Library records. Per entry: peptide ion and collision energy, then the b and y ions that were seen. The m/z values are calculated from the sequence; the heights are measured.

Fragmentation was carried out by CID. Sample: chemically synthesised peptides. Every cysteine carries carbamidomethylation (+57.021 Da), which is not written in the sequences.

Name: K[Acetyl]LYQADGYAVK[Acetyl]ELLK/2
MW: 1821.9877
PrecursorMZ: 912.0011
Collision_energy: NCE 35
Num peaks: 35
284.197 130 b2
373.281 60 y3
447.260 330 b3
502.324 180 y4
503.303 20 y8++
526.756 20 b9++
575.319 170 b4
576.290 20 b10++
646.356 240 b5
661.343 30 b11++
672.429 619 y5
688.875 10 y12++
725.864 80 b12++
761.383 320 b6
770.406 220 y13++
771.497 340 y6
782.406 50 b13++
818.404 60 b7
826.948 10 y14++
838.948 20 b14++
842.535 619 y7
981.468 230 b8
1005.598 180 y8
1052.505 160 b9
1062.619 719 y9
1151.573 320 b10
1177.646 999 y10
1248.683 919 y11
1321.679 140 b11
1376.742 490 y12
1450.721 90 b12
1539.805 669 y13
1563.805 90 b13
1652.889 30 y14
1676.889 70 b14

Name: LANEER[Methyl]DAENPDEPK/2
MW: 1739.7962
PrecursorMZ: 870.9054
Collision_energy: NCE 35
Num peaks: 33
244.166 10 y2
373.208 100 y3
421.704 10 b7++
428.214 40 b4
457.222 20 b8++
488.235 50 y4
521.744 20 b9++
557.257 30 b5
578.765 20 b10++
585.288 250 y5
592.781 60 y10++
627.291 60 b11++
657.302 180 y11++
684.805 30 b12++
699.331 579 y6
721.823 30 y12++
727.373 30 b6
749.326 40 b13++
778.845 70 y13++
797.853 30 b14++
814.363 70 y14++
828.373 30 y7
842.400 250 b7
899.411 170 y8
913.437 40 b8
1014.437 60 y9
1042.480 490 b9
1156.523 559 b10
1184.554 30 y10
1253.576 10 b11
1313.597 30 y11
1368.603 769 b12
1497.645 999 b13

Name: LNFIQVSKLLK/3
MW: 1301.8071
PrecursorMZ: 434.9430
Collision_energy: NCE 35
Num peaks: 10
147.113 30 y1
260.197 40 y2
373.281 30 y3
464.813 40 y8++
465.774 20 b8++
488.287 10 b4
522.316 999 b9++
595.369 200 y10++
616.345 10 b5
802.446 30 b7

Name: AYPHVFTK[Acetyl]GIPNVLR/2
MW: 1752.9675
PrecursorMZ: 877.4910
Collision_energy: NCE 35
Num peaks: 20
288.203 10 y2
469.219 30 b4
568.288 90 b5
598.367 450 y5
711.451 50 y6
711.914 30 y12++
715.356 50 b6
760.441 999 y13++
768.473 160 y7
816.404 30 b7
938.578 60 y8
986.509 80 b8
1039.626 100 y9
1043.531 40 b9
1156.615 290 b10
1186.694 280 y10
1285.763 110 y11
1422.822 30 y12
1466.779 10 b13
1579.863 10 b14

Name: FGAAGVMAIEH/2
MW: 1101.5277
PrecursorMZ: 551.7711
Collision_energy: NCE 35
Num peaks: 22
156.077 10 y1
205.097 210 b2
276.134 320 b3
285.119 50 y2
347.171 220 b4
398.203 140 y3
404.193 110 b5
414.208 20 y8++
449.726 80 y9++
469.241 270 y4
478.237 40 y10++
503.261 430 b6
600.281 879 y5
634.302 130 b7
699.349 270 y6
705.339 100 b8
756.371 999 y7
818.423 50 b9
827.408 420 y8
898.445 140 y9
947.466 40 b10
955.467 80 y10

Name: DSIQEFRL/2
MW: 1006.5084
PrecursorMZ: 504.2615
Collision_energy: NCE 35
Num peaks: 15
203.066 60 b2
288.203 370 y2
316.150 170 b3
346.690 130 y5++
403.232 659 y6++
435.271 470 y3
438.714 819 b7++
444.209 150 b4
446.748 40 y7++
564.314 689 y4
573.251 210 b5
692.373 999 y5
720.320 120 b6
805.457 160 y6
876.421 190 b7

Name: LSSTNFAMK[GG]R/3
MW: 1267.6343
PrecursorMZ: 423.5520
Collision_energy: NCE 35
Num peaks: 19
175.119 70 y1
201.123 210 b2
274.652 60 y3++
288.155 10 b3
310.171 130 y4++
383.705 90 y5++
389.203 30 b4
417.257 170 y2
440.727 50 y6++
491.250 90 y7++
503.246 130 b5
534.766 999 y8++
548.297 500 y3
578.282 889 y9++
619.334 170 y4
650.314 140 b6
721.352 30 b7
766.403 20 y5
880.446 10 y6

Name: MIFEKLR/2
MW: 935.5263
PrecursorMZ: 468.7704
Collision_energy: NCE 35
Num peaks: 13
175.119 40 y1
245.132 160 b2
288.203 60 y2
346.708 579 y5++
392.200 40 b3
403.250 160 y6++
416.298 150 y3
521.243 40 b4
545.341 170 y4
649.338 10 b5
692.409 999 y5
762.422 40 b6
805.493 70 y6

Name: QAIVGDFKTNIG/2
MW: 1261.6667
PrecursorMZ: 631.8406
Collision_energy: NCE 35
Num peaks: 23
200.103 60 b2
303.166 20 y3
313.187 390 b3
404.214 40 y4
412.255 200 b4
430.237 20 b8++
469.277 40 b5
475.751 100 y9++
480.761 50 b9++
532.309 190 y5
537.783 210 b10++
567.811 60 y11++
584.304 150 b6
594.325 529 b11++
679.377 240 y6
731.372 160 b7
794.404 150 y7
851.426 999 y8
859.467 60 b8
950.494 709 y9
960.515 30 b9
1063.578 160 y10
1074.558 50 b10

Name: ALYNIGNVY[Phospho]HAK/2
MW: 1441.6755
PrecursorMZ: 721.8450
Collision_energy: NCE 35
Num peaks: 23
348.192 30 b3
355.209 120 y3
434.689 10 y7++
462.235 120 b4
491.231 30 y8++
548.253 110 y9++
575.319 210 b5
598.238 190 y4
613.274 160 b10++
629.784 619 y10++
632.340 30 b6
648.792 60 b11++
686.326 50 y11++
697.307 260 y5
811.350 180 y6
845.452 50 b8
868.371 999 y7
981.455 220 y8
1088.481 40 b9
1095.498 170 y9
1225.540 30 b10
1258.562 40 y10
1296.577 60 b11